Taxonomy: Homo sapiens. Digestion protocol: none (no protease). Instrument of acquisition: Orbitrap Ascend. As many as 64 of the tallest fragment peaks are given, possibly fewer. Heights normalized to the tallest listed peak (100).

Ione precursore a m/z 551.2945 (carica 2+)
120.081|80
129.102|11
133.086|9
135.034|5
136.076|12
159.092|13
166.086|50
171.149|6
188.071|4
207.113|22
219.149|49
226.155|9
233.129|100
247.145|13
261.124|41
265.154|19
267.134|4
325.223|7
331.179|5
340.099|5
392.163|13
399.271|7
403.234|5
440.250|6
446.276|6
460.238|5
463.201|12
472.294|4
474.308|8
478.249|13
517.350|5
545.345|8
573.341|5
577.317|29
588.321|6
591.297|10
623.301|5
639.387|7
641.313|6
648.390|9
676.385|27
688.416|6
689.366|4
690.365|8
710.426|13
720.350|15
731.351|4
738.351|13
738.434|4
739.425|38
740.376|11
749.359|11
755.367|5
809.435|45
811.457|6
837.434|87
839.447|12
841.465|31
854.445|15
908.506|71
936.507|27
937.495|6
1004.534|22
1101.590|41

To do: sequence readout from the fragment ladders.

Precursor m/z 551.2945, charge 2+, neutral mass 1100.574 Da.

y-ion series, C-terminus onward, starting at 19.018 (water plus a proton):
y1 166.086: +147.068 = F
y2 265.154: +99.068 = V
y(n) 639.387: +374.233 = a stretch that the mass alone does not identify
y(n) 710.426: +71.039 = A
y(n) 841.465: +131.039 = M
y(n) 1004.534: +163.069 = Y
MH+ exceeds the last y ion by 97.05, corresponding to P

Reading from the N-terminal end, the b series starts at a proton (1.007):
b2 261.124: +260.117 = a gap that may be L/I + M(+15.99), or P + Y (this step gives no order)
b3 392.163: +131.039 = M
b4 463.201: +71.038 = A
b5 591.297: +128.096 = K
b7 837.434: +246.137 = a gap that may be F + V (this step gives no order)
b8 936.507: +99.073 = V
Subtract the last b ion from the whole peptide (MH+, less water): 147.06 = F

These steps get as far as PYMAK<gap 246.137>VF, leaving the gaps open.

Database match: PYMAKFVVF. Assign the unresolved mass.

FV accounts for the 246.137 gap (calc. 246.137).
The peptide's calculated mass is 1100.573 Da.

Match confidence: 99%
Labelled peaks:
imm. F	120.081
imm. Y	136.076
y(1)	166.086
a(2)	233.129
y(2)-H2O	247.145
b(2)	261.124
y(2)	265.154
internal MAK	331.179
b(3)	392.163
internal AKFV	446.276
b(8)-NH3^2+	460.238
b(4)	463.201
internal KFVV	474.308
internal MAKF	478.249
b(5)	591.297
y(5)	639.387
y(6)	710.426
b(6)-H2O	720.350
a(7)	809.435
b(7)	837.434
y(7)	841.465
a(8)	908.506
b(8)	936.507
y(8)	1004.534